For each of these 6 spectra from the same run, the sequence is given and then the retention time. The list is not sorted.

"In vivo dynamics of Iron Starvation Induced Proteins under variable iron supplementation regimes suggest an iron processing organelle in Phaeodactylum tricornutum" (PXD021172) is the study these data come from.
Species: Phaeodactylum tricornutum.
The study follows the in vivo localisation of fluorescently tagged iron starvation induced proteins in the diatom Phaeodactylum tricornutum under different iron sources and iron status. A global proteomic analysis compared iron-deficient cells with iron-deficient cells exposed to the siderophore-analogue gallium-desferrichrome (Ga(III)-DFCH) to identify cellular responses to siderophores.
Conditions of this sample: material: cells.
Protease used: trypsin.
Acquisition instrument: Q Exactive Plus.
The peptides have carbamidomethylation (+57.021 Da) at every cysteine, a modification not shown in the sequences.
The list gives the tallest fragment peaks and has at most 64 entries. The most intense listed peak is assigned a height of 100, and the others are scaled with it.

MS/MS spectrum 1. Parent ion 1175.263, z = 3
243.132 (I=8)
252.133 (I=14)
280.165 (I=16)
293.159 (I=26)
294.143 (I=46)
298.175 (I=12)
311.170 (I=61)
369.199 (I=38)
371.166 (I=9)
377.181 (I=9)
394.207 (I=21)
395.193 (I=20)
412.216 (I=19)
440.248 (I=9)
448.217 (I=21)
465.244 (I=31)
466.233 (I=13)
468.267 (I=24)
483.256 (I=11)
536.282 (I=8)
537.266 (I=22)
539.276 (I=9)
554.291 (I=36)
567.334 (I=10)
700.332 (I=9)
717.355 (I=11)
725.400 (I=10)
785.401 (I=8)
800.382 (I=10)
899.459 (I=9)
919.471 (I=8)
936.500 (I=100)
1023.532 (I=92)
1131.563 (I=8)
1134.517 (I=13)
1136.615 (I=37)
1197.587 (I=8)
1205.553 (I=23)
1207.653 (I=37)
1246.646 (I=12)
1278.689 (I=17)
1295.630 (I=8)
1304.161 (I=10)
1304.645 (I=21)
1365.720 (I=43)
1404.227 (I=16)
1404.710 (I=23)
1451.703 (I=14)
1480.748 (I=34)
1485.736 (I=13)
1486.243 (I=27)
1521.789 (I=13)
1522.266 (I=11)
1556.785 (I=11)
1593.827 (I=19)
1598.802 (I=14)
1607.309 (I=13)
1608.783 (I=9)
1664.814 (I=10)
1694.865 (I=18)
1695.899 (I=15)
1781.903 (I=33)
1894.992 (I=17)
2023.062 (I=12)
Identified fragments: 369.199 -> y3; 468.267 -> y4; 567.334 -> y5; 725.400 -> y7; 936.500 -> y9; 1023.532 -> y10; 1136.615 -> y11; 1207.653 -> y12; 1278.689 -> y13; 1365.720 -> y14; 1480.748 -> y15; 1593.827 -> y16; 1694.865 -> y17; 1781.903 -> y18; 1894.992 -> y19; 2023.062 -> y20; 1246.646 -> y24++; 1304.161 -> y25++; 1404.227 -> y27++; 1485.736 -> y28++; 1556.785 -> y30++; 1607.309 -> y31++; 311.170 -> b3; 412.216 -> b4; 483.256 -> b5; 554.291 -> b6; 717.355 -> b7; 1131.563 -> b11; 919.471 -> y9-NH3; 1295.630 -> y25-NH3++; 1598.802 -> y31-NH3++; 293.159 -> b3-H2O; 294.143 -> b3-NH3; 394.207 -> b4-H2O; 395.193 -> b4-NH3; 465.244 -> b5-H2O; 466.233 -> b5-NH3; 536.282 -> b6-H2O; 537.266 -> b6-NH3; 700.332 -> b7-NH3; 899.459 -> b9-H2O; 280.165 -> internal-PVT-H2O; 298.175 -> internal-PVT; 371.166 -> internal-QNQ; 440.248 -> internal-PVTAA; 1486.243 -> y28++ 13C
Interpretation: NPVTAAYTVDVQNQQLSTLDSAALSPNGTVVHGR 99%
Elution time: 57.9 minutes

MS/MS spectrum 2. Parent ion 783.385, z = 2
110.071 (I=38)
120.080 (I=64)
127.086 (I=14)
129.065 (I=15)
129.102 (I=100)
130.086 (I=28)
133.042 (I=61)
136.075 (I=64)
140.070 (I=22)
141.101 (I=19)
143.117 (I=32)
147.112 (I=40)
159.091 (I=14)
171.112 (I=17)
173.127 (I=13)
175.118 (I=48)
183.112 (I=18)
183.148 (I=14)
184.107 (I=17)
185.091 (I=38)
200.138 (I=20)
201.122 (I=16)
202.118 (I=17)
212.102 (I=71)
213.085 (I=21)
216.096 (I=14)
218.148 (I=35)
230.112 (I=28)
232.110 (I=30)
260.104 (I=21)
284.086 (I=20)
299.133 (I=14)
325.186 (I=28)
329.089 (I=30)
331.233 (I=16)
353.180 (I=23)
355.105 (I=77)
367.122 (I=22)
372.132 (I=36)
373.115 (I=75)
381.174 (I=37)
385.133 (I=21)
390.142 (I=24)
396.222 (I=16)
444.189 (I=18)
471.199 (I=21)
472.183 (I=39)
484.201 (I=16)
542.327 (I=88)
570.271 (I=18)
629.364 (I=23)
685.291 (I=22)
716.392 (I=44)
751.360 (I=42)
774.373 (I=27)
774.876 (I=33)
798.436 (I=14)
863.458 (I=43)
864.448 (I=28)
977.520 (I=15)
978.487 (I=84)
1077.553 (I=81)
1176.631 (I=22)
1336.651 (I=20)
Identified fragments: 147.112 -> y1; 218.148 -> y2; 331.233 -> y3; 542.327 -> y5; 629.364 -> y6; 716.392 -> y7; 863.458 -> y8; 978.487 -> y9; 1077.553 -> y10; 1176.631 -> y11; 1336.651 -> y12; 230.112 -> b2; 390.142 -> b3; 129.102 -> y1-H2O; 130.086 -> y1-NH3; 200.138 -> y2-H2O; 201.122 -> y2-NH3; 212.102 -> b2-H2O; 213.085 -> b2-NH3; 372.132 -> b3-H2O; 373.115 -> b3-NH3; 471.199 -> b4-H2O; 472.183 -> b4-NH3; 570.271 -> b5-H2O; 685.291 -> b6-H2O; 202.118 -> a2; 774.373 -> parent-H2O++; 774.876 -> parent-NH3++; 185.091 -> internal-SP; 232.110 -> internal-CV-CO; 260.104 -> internal-CV; 299.133 -> internal-SPN; 325.186 -> internal-PNI; 396.222 -> internal-PNIA; 120.080 -> immonium F; 133.042 -> immonium C(cam)
Interpretation: QTCVVDFSSPNIAK 99%
Elution time: 44.5 minutes

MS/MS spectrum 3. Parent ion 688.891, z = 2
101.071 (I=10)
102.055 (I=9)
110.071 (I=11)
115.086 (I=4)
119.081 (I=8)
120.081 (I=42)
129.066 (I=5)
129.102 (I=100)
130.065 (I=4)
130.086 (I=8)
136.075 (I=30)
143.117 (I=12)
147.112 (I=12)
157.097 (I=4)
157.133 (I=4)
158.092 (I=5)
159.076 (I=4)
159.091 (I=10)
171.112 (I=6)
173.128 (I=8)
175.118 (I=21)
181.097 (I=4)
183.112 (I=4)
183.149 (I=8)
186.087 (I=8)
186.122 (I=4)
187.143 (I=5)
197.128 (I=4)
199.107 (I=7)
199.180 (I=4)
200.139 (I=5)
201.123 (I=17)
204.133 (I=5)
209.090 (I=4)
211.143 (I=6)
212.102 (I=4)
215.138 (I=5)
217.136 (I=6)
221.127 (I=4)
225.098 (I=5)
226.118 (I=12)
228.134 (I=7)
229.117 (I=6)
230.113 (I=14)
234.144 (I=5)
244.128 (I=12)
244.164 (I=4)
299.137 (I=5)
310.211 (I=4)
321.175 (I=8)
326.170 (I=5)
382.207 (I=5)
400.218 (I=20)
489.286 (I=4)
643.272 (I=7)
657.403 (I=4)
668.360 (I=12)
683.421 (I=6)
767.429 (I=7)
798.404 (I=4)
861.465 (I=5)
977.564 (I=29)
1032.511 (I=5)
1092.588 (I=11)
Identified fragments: 147.112 -> y1; 234.144 -> y2; 321.175 -> y3; 668.360 -> y6; 767.429 -> y7; 977.564 -> y9; 489.286 -> y9++; 1092.588 -> y10; 157.097 -> b2; 400.218 -> b4; 130.086 -> y1-NH3; 326.170 -> y6-NH3++; 382.207 -> b4-H2O; 129.102 -> a2; 173.128 -> internal-LS-CO; 183.112 -> internal-LS-H2O; 183.149 -> internal-PL-CO; 201.123 -> internal-LS; 211.143 -> internal-PL; 244.128 -> internal-KD; 310.211 -> internal-PLV; 120.081 -> immonium F
Interpretation: GVKDPLVSFLSSK 99%
Elution time: 52.3 minutes

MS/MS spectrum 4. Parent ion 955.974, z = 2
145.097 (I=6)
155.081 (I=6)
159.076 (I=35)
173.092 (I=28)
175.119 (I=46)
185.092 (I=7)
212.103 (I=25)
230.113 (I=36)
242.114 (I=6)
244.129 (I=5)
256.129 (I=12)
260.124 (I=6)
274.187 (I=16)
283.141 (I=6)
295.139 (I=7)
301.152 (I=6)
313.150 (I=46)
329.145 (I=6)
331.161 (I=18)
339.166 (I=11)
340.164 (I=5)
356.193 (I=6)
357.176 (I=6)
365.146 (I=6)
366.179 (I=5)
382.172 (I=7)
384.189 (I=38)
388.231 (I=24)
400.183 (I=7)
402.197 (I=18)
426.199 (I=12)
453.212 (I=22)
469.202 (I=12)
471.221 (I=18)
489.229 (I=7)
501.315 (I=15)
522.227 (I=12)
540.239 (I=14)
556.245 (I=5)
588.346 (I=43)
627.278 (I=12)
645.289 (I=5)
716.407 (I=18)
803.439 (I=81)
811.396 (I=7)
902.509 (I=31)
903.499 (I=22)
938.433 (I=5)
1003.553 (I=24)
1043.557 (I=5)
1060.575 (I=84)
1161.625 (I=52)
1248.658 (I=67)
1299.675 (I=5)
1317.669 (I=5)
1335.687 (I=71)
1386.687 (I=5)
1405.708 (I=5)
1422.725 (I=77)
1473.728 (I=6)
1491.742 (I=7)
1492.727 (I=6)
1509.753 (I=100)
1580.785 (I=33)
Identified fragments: 175.119 -> y1; 274.187 -> y2; 388.231 -> y3; 501.315 -> y4; 588.346 -> y5; 716.407 -> y6; 803.439 -> y7; 902.509 -> y8; 1003.553 -> y9; 1060.575 -> y10; 1161.625 -> y11; 1248.658 -> y12; 1335.687 -> y13; 1422.725 -> y14; 1509.753 -> y15; 1580.785 -> y16; 159.076 -> b2; 230.113 -> b3; 331.161 -> b4; 402.197 -> b5; 489.229 -> b6; 1043.557 -> y10-NH3; 1317.669 -> y13-H2O; 1405.708 -> y14-NH3; 1491.742 -> y15-H2O; 1492.727 -> y15-NH3; 212.103 -> b3-H2O; 313.150 -> b4-H2O; 384.189 -> b5-H2O; 471.221 -> b6-H2O; 645.289 -> b8-H2O; 145.097 -> internal-AT-CO; 155.081 -> internal-AT-H2O; 173.092 -> internal-AT; 242.114 -> internal-TAS-H2O; 244.129 -> internal-ATA; 260.124 -> internal-TAS; 301.152 -> internal-GATA
Interpretation: TGATASSSSTGTVSQSLNVR 99%
Elution time: 28.1 minutes

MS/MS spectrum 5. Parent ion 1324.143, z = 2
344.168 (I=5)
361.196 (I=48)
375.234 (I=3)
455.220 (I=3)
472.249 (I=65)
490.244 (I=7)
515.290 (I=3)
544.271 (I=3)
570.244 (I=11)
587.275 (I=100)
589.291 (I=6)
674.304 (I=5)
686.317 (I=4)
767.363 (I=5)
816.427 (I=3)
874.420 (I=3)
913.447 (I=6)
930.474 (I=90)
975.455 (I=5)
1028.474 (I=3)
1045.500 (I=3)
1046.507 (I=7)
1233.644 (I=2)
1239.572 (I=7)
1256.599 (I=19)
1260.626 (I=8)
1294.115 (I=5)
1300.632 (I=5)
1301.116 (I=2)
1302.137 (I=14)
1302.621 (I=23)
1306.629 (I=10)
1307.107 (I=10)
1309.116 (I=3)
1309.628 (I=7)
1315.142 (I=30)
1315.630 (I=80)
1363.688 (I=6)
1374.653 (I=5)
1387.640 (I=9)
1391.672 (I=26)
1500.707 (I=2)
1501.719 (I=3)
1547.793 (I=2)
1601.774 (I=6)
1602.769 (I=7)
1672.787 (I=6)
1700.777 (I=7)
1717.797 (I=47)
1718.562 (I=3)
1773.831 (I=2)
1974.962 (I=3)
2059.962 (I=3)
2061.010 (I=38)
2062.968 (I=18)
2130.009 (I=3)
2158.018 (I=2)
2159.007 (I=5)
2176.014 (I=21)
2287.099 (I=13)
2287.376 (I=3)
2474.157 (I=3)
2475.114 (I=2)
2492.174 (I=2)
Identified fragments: 361.196 -> y2; 490.244 -> y3; 816.427 -> y6; 930.474 -> y7; 1045.500 -> y8; 1256.599 -> y10; 1387.640 -> y11; 1500.707 -> y12; 1601.774 -> y13; 1672.787 -> y14; 1773.831 -> y15; 2061.010 -> y18; 2176.014 -> y19; 472.249 -> b4; 587.275 -> b5; 674.304 -> b6; 874.420 -> b8; 975.455 -> b9; 1046.507 -> b10; 1260.626 -> b12; 1391.672 -> b13; 1602.769 -> b15; 1717.797 -> b16; 2158.018 -> b20; 2287.099 -> b21; 344.168 -> y2-NH3; 686.317 -> y5-NH3; 913.447 -> y7-NH3; 1028.474 -> y8-NH3; 1239.572 -> y10-NH3; 2159.007 -> y19-NH3; 2474.157 -> y22-NH3; 455.220 -> b4-NH3; 570.244 -> b5-NH3; 1374.653 -> b13-NH3; 1700.777 -> b16-NH3; 1363.688 -> a13; 1315.142 -> parent-H2O++; 1315.630 -> parent-NH3++; 1501.719 -> y12 13C
Interpretation: RLSDDSSLTATLMPNDNLNVEWR 99%
Elution time: 63.0 minutes

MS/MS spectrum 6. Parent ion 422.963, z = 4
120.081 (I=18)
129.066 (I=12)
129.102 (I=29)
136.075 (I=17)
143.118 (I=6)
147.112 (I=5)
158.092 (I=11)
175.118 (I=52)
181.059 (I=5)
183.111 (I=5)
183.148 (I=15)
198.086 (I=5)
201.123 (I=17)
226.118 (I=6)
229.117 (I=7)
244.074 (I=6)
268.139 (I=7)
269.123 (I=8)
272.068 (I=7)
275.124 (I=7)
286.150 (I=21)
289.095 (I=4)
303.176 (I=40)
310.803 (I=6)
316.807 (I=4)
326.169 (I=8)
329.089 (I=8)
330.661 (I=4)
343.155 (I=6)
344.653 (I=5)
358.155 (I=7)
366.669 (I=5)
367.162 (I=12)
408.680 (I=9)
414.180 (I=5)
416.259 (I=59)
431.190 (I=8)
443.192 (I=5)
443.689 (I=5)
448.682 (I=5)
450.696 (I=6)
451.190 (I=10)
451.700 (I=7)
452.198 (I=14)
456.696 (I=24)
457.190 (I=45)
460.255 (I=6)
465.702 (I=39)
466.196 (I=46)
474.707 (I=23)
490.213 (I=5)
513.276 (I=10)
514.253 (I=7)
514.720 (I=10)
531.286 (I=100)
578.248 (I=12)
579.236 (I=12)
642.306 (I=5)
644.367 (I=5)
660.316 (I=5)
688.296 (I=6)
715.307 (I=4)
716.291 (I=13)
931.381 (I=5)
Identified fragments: 175.118 -> y1; 303.176 -> y2; 416.259 -> y3; 531.286 -> y4; 644.367 -> y5; 289.095 -> b2; 367.162 -> b6++; 431.190 -> b7++; 474.707 -> b8++; 316.807 -> b8+++; 158.092 -> y1-NH3; 286.150 -> y2-NH3; 513.276 -> y4-H2O; 272.068 -> b2-NH3; 329.089 -> b3-NH3; 578.248 -> b5-H2O; 579.236 -> b5-NH3; 715.307 -> b6-H2O; 716.291 -> b6-NH3; 358.155 -> b6-H2O++; 931.381 -> b8-NH3; 465.702 -> b8-H2O++; 466.196 -> b8-NH3++; 514.720 -> b9-NH3++; 201.123 -> internal-ID-CO; 229.117 -> internal-ID; 275.124 -> internal-HH; 326.169 -> internal-PID; 490.213 -> internal-HHQS
Interpretation: QCGIHHQSPIDLQR 99%
Elution time: 18.8 minutes